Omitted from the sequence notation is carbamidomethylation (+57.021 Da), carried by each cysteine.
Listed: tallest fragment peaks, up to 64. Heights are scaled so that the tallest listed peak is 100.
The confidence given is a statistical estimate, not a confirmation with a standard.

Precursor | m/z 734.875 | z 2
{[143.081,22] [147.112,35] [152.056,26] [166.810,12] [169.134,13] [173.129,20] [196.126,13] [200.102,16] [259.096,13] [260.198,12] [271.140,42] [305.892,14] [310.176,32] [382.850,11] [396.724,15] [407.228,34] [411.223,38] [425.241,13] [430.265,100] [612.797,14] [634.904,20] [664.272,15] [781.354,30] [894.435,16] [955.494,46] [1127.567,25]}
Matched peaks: [(147.11, "y1"), (430.27, "y4"), (955.49, "y8"), (1127.57, "y10"), (143.08, "b2"), (271.14, "b3"), (200.10, "internal AQ")]
Suggested sequence: AAQATAYNTFPSVK
Match confidence: 0.90
Modified residues: none | Chemical formula: C66H101N17O21 | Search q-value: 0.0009 | Source protein: Nuclear exosome regulator NRDE2 (nrde-2, G5EG51) | Position in protein: 108-121 | Residues the ladder does not order: T5-A6, Y7-F10, P11-V13

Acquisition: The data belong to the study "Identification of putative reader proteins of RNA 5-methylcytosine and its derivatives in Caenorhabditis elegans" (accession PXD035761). The sample analysed here came from Caenorhabditis elegans. Protein digestion was performed with trypsin. The spectra were recorded on Q Exactive. Note that fragments of known charge are reported as if singly charged.